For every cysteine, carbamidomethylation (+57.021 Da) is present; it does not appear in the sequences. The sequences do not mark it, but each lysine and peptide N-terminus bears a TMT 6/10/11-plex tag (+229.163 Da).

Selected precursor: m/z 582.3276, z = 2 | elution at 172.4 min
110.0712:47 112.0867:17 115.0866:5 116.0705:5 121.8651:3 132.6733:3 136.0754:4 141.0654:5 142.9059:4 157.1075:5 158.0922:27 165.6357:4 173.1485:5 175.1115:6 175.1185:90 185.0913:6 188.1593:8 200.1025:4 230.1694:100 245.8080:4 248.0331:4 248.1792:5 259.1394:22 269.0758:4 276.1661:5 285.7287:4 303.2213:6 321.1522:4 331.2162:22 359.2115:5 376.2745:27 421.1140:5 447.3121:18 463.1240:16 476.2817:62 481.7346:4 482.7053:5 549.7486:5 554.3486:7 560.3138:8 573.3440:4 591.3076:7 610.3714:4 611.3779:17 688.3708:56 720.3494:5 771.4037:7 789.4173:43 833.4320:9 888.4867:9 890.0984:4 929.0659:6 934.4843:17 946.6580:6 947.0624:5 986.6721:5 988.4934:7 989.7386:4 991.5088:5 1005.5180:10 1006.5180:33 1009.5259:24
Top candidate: TIEDTVTR, very high, 99%
Mods: only the fixed ones | Intensity explained: 57% | Cleavages seen: 7 of 7 | Observed mass: 1162.641 Da | Residues whose order the peaks leave open: none
Fragment ions: 112.0867 is imm(R-NH3); 157.1075 is y1-H2O; 158.0922 is y1-NH3; 175.1185 is y1; 230.1694 is whole tag; 259.1394 is y2-NH3; 276.1661 is y2; 303.2213 is a1; 331.2162 is b1; 476.2817 is y4; 573.3440 is b3; 591.3076 is y5; 688.3708 is b4; 720.3494 is y6; 771.4037 is b5-H2O; 789.4173 is b5; 833.4320 is y7; 888.4867 is b6

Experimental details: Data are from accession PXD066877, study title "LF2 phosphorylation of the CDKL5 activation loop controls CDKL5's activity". Taxonomy: Chlamydomonas reinhardtii. Enzyme: trypsin. Fragmented by HCD.